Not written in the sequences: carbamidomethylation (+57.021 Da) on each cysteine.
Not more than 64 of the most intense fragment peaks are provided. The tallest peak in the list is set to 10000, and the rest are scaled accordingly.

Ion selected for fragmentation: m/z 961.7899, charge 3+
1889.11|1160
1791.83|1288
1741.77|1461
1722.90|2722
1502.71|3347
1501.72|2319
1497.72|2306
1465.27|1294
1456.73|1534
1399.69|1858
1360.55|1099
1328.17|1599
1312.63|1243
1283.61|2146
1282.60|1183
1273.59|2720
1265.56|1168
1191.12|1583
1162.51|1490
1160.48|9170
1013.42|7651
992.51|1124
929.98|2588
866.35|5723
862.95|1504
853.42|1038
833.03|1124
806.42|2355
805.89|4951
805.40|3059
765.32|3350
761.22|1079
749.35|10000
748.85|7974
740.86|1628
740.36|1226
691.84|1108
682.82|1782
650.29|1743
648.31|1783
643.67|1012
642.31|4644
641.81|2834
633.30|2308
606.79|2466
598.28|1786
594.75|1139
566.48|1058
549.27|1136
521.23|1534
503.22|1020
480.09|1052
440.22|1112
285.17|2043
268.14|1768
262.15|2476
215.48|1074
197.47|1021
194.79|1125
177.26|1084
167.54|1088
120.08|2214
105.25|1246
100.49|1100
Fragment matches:
ion	m/z
Imm-F	120.08
y2	262.15
b2-NH3	268.14
b2	285.17
y5-H2O	503.22
y5	521.23
b10++	549.27
b12-NH3++	633.30
b12++	641.81
b12++ isotope	642.31
b13-NH3++	682.82
b14++	748.85
b14++ isotope	749.35
b15++	805.40
b16-NH3++	853.42
y8	866.35
y9	1013.42
y10	1160.48
b12-NH3	1265.56
y11	1273.59
b12	1282.60
b12 isotope	1283.61
Proposed sequence: QRPPDLDTSSNAVDLLFFTDESGDSR via the M+1 peak [90%]
Elemental formula: C122H188N34O47
Cleavages seen: 10 of 25
Protein match: Complement C1r subcomponent (C1R, P00736)
Measured neutral mass: 2882.348 Da (M+1 peak)
Residues the ladder does not order: Q1-R2, P3-S10, N11-A12, V13-D14, T19-E21, S22-D24, S25-R26

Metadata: The biological source of the sample is Homo sapiens. Digestion of the proteins employed trypsin. The spectra were recorded with HCD fragmentation.